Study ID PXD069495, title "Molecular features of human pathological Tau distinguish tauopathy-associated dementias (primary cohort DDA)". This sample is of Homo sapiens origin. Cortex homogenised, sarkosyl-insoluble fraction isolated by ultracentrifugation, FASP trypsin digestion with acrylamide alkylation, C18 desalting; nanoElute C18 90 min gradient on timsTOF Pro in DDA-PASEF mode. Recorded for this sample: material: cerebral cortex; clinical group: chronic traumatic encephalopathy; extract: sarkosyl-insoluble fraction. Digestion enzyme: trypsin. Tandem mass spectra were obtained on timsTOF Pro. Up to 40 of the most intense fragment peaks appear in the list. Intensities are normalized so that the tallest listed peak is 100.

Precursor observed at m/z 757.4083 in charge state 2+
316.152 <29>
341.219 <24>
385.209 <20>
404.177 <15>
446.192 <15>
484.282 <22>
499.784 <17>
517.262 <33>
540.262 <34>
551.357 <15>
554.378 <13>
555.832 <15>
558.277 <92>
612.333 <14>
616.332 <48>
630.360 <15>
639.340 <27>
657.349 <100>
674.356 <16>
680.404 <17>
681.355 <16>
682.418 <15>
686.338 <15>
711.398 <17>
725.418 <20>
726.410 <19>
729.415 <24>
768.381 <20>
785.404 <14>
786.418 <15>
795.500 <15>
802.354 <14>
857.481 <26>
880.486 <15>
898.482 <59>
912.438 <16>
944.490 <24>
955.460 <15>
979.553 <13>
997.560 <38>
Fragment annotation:
  657.349 b(6)
  558.277 b(5)
  898.482 b(8)
  616.332 y(6)
  997.560 b(9)
  540.262 b(5)-H2O
  517.262 y(5)
  316.152 b(3)
  639.340 b(6)-H2O
  857.481 y(8)
  341.219 int(LVQ)
  729.415 y(7)
  768.381 b(7)-NH3
  385.209 int(VIDG)
  711.398 y(7)-H2O
  404.177 y(4)
  880.486 b(8)-H2O
  785.404 b(7)
  979.553 b(9)-H2O
Best hit: SEVELVQIVIDGVN
Match confidence: possible
Competing matches: SEVELVQLVIDGVN (possible)
Neutral mass: 1512.802 Da